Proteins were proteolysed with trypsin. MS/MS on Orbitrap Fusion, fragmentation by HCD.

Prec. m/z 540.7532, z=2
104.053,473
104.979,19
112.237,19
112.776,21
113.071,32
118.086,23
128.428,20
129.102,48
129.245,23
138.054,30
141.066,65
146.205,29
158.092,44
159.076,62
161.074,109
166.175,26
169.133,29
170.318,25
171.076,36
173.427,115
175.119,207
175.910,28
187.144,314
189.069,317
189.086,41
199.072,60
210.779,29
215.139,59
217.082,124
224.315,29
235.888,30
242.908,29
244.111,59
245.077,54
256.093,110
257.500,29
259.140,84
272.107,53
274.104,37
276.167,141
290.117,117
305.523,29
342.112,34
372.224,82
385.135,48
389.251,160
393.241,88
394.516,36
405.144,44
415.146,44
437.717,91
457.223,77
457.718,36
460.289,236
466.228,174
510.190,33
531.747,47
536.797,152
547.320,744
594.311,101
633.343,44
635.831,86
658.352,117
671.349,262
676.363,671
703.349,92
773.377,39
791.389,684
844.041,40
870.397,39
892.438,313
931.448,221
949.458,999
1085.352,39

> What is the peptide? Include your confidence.
MGTDESALTR
Chance of being right: 99%
Next best: none found

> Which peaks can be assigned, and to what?
104.053 imm(M), 141.066 int(GT-H2O), 158.092 y1-NH3, 159.076 int(GT), 161.074 a2, 175.119 y1, 187.144 int(LT-CO), 189.069 b2, 189.086 int(TD-CO), 199.072 int(TD-H2O), 215.139 int(LT), 217.082 int(TD), 245.077 int(DE), 256.093 int(GTD-H2O), 259.140 y2-NH3, 272.107 b3-H2O, 274.104 int(GTD), 276.167 y2, 290.117 b3, 372.224 y3-NH3, 389.251 y3, 405.144 b4, 437.717 y8-H2O^2, 460.289 y4, 466.228 y9-H2O^2, 531.747 p-H2O^2, 547.320 y5, 658.352 y6-H2O, 676.363 y6, 773.377 y7-H2O, 791.389 y7, 892.438 y8, 931.448 y9-H2O, 949.458 y9

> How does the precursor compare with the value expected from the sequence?
Expected m/z 540.7531; deviation +0.1 ppm.

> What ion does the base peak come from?
m/z 949.458 is identified as y9, representing the last 9 residues (GTDESALTR), charge 1+.